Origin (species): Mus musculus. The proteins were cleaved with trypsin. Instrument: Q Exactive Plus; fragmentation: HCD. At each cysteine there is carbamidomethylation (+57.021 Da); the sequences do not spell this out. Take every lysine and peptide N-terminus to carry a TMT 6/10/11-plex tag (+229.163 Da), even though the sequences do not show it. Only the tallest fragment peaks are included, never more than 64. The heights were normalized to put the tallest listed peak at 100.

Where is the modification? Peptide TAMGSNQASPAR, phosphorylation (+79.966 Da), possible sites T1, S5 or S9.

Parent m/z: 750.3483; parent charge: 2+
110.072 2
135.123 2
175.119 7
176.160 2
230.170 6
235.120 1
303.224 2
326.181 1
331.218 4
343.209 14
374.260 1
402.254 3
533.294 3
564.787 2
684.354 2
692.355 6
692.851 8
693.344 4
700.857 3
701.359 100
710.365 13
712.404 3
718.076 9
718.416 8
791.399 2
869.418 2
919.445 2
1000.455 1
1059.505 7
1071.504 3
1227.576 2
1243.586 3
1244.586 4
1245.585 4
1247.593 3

The modification is located at S9, i.e. TAMGSNQAS[Phospho]PAR. The evidence from b6 at 791.399 and b7 at 919.445 fits S9 and not S5. Putting the modification on S9 matches b1 at 331.218, b2 at 402.254 and b3 at 533.294; putting it on T1 does not.

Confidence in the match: high, 99%
Annotated peaks: 175.119 is y1, 343.209 is y3, 331.218 is b1, 402.254 is b2, 533.294 is b3, 791.399 is b6, 919.445 is b7, 326.181 is y3-NH3, 869.418 is y9-H3PO4, 1000.455 is y10-H3PO4, 1071.504 is y11-H3PO4, 1059.505 is b9-H3PO4, 303.224 is a1, 374.260 is a2, 701.359 is p-H3PO4++, 230.170 is intact tag